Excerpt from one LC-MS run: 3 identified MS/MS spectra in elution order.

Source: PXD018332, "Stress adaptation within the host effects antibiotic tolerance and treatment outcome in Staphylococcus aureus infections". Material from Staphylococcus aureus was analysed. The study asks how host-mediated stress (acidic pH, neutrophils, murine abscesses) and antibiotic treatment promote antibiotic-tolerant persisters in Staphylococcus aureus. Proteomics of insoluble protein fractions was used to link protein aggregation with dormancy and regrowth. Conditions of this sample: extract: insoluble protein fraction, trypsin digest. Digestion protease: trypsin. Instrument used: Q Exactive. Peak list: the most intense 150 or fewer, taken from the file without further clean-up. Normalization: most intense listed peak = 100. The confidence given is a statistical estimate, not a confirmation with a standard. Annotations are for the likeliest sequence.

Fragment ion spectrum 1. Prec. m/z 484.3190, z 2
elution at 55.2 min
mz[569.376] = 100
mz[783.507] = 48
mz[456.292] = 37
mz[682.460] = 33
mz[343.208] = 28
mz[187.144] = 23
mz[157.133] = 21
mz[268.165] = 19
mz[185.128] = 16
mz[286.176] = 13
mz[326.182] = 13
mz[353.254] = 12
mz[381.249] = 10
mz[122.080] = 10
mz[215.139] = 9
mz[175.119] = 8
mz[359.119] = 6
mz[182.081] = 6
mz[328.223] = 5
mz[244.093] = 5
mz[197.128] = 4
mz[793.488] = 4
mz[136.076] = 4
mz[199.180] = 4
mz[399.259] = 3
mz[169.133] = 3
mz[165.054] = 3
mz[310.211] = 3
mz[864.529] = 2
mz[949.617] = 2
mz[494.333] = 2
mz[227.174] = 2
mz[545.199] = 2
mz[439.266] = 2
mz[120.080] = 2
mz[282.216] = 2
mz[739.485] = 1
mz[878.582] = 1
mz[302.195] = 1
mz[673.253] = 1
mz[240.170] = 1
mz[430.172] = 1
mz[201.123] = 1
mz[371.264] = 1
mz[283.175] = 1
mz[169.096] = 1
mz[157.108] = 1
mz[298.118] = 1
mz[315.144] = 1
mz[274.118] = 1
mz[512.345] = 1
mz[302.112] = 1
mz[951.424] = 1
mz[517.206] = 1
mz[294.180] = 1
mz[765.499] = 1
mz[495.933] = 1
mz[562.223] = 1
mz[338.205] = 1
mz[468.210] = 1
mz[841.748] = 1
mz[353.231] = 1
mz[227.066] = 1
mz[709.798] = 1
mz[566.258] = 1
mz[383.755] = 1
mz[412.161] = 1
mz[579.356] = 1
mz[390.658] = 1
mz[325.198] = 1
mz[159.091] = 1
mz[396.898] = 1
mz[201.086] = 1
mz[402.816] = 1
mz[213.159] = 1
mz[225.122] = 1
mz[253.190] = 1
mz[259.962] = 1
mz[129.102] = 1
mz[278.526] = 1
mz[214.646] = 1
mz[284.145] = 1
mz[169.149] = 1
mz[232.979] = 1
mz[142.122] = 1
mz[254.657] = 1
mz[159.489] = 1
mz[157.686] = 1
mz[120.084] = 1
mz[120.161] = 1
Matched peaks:
y1 +R: 175.12
y3 +PA: 343.21
y4 +I: 456.29
y5 +I: 569.38
y6 +I: 682.46
y7 +T: 783.51
b2 +AL: 185.13
b3 +T: 286.18
b4 +I: 399.26
b5 +I: 512.35
y1-H2O: 157.11
y3-H2O: 325.20
y3-NH3: 326.18
y4-NH3: 439.27
y7-H2O: 765.50
y8-H2O: 878.58
b3-H2O: 268.17
b4-H2O: 381.25
b5-H2O: 494.33
a2: 157.13
a4: 371.26
PA internal: 169.10
LT-CO internal: 187.14
LT-H2O internal: 197.13
II-CO internal: 199.18
LT internal: 215.14
II internal: 227.17
LTI-H2O internal: 310.21
LTI internal: 328.22
Candidate: ALTIIIPAR
Confidence: very strong
Bonds covered: 6 of 8
Protein match: 4,4'-diaponeurosporenoate glycosyltransferase (crtQ, Q99R74)
Organism: Staphylococcus aureus

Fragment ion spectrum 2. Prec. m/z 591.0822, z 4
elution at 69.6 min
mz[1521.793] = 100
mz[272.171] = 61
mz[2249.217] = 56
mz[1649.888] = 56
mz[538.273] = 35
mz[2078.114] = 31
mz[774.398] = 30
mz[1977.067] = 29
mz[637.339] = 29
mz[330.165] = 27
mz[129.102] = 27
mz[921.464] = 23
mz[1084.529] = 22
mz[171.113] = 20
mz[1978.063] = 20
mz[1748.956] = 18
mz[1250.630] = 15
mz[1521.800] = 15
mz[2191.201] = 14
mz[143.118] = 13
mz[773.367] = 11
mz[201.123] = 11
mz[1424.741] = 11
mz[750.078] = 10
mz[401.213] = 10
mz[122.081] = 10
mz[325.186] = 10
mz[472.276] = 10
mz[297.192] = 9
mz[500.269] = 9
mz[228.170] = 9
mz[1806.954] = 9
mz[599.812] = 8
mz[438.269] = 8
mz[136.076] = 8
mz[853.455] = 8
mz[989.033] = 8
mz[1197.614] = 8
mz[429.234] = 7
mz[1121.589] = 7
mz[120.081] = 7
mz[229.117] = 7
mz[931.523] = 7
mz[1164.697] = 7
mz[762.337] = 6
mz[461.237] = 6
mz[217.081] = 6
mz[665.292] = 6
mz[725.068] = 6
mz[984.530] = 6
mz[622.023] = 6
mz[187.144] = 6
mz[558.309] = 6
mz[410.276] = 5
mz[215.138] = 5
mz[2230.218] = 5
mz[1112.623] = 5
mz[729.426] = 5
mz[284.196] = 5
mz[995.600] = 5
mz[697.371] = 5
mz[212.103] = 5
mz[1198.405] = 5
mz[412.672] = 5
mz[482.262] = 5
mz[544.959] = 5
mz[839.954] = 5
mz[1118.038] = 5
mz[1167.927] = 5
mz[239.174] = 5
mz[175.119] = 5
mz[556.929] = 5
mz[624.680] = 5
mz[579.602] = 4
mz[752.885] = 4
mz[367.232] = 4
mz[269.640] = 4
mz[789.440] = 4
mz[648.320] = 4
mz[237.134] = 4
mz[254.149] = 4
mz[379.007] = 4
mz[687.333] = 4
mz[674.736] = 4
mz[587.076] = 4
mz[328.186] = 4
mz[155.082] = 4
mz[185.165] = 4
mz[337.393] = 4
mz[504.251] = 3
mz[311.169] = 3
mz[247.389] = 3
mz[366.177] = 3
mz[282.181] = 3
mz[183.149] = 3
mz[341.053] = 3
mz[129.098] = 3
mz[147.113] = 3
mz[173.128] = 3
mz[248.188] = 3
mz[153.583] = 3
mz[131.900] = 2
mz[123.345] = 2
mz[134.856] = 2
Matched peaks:
y1 +R: 175.12
y2 +P: 272.17
y3 +E: 401.21
y4 +H: 538.27
y4²⁺: 269.64
y5 +V: 637.34
y6 +H: 774.40
y7 +F: 921.46
y7²⁺: 461.24
y8 +Y: 1084.53
y9 +L: 1197.61
y12 +GGL: 1424.74
y13 +P: 1521.79
y14 +K: 1649.89
y15 +V: 1748.96
y16²⁺ +I: 931.52
y17 +D: 1977.07
y17²⁺: 989.03
y18 +T: 2078.11
y19 +L: 2191.20
y20³⁺ +G: 750.08
b2 +LG: 171.11
b3 +L: 284.20
b5 +TD: 500.27
b12: 1164.70
y13-NH3²⁺: 752.89
y20-H2O: 2230.22
b4-H2O: 367.23
b5-H2O: 482.26
a2: 143.12
a5: 472.28
PG internal: 155.08
LT-CO internal: 187.14
DI-CO internal: 201.12
PGG internal: 212.10
LT internal: 215.14
TD internal: 217.08
VK internal: 228.17
DI internal: 229.12
HV internal: 237.13
PGGL internal: 325.19
DIV internal: 328.19
LTD internal: 330.17
VHE internal: 366.18
TDIV internal: 429.23
PGGLL internal: 438.27
Imm-F: 120.08
Imm-Y: 136.08
y17 isotope: 1978.06
Candidate: LGLTDIVKPGGLLYFHVHEPR
Confidence: very strong
Bonds covered: 18 of 20
Protein match: ATP-dependent helicase/deoxyribonuclease subunit B (addB, Q99VC4)
Organism: Staphylococcus aureus

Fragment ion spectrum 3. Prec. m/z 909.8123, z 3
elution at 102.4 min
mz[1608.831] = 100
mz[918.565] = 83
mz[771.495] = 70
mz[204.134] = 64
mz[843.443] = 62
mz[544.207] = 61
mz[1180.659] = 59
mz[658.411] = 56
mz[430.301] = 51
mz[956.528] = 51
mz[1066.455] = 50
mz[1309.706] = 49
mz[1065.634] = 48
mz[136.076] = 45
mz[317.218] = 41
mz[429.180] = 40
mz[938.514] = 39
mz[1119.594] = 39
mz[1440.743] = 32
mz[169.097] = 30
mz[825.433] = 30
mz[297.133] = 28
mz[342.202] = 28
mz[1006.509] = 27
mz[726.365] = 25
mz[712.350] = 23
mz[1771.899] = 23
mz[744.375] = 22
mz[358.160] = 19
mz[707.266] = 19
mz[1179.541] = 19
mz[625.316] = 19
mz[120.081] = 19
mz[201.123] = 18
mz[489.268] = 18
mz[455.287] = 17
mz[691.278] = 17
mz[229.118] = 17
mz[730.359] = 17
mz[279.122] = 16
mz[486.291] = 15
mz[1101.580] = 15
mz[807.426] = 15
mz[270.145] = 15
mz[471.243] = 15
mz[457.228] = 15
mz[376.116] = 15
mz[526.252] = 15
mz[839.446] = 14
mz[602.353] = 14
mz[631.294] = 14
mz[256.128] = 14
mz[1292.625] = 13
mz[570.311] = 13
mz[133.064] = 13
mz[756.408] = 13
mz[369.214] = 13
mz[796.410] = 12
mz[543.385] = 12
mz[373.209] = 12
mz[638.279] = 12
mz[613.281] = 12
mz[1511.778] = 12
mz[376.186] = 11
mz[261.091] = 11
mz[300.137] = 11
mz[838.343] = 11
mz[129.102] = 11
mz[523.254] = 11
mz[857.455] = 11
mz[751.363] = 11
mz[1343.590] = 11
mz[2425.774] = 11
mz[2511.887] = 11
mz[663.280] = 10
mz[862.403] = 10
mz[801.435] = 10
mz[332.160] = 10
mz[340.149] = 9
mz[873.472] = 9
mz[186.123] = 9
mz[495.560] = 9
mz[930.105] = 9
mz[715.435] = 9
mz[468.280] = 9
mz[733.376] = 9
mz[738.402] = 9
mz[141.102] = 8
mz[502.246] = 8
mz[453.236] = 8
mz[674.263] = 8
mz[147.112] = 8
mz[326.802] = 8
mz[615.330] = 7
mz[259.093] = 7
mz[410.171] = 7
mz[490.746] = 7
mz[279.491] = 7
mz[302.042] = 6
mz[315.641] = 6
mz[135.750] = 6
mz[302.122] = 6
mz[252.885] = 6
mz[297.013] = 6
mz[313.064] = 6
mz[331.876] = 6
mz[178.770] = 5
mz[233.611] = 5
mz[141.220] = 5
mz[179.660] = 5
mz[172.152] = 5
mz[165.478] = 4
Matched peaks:
y1 +K: 147.11
y2 +G: 204.13
y3 +I: 317.22
y4 +I: 430.30
y5 +I: 543.39
y6 +D: 658.41
y7 +L: 771.50
y8 +F: 918.57
y9 +F: 1065.63
y10 +D: 1180.66
y11 +E: 1309.71
y12 +M: 1440.74
y13 +A: 1511.78
y14 +P: 1608.83
y15 +Y: 1771.90
b2 +LS: 201.12
b5 +SVV: 486.29
b6 +E: 615.33
b7 +E: 744.38
b8 +V: 843.44
b9 +L: 956.53
b10 +Y: 1119.59
y1-H2O: 129.10
y2-H2O: 186.12
y14-NH3²⁺: 796.41
b3-H2O: 270.15
b4-H2O: 369.21
b5-H2O: 468.28
b7-H2O: 726.37
b8-H2O: 825.43
b9-H2O: 938.51
b10-H2O: 1101.58
PA-CO internal: 141.10
PA internal: 169.10
VE internal: 229.12
EE internal: 259.09
ME internal: 261.09
PAM internal: 300.14
YPA internal: 332.16
VEE-H2O internal: 340.15
EVL internal: 342.20
VEE internal: 358.16
SSVV internal: 373.21
MED internal: 376.12
FLD internal: 376.19
DFF internal: 410.17
PAME internal: 429.18
LDII internal: 455.29
VVEE internal: 457.23
EEVL internal: 471.24
FLDI internal: 489.27
DFFL internal: 523.25
PAMED internal: 544.21
PAMEDF internal: 691.28
Imm-F: 120.08
Imm-Y: 136.08
Candidate: LSSVVEEVLYPAMEDFFLDIIIGK
Confidence: very strong
Bonds covered: 20 of 23
Protein match: Holliday junction branch migration complex subunit RuvB (ruvB, P66757)
Organism: Staphylococcus aureus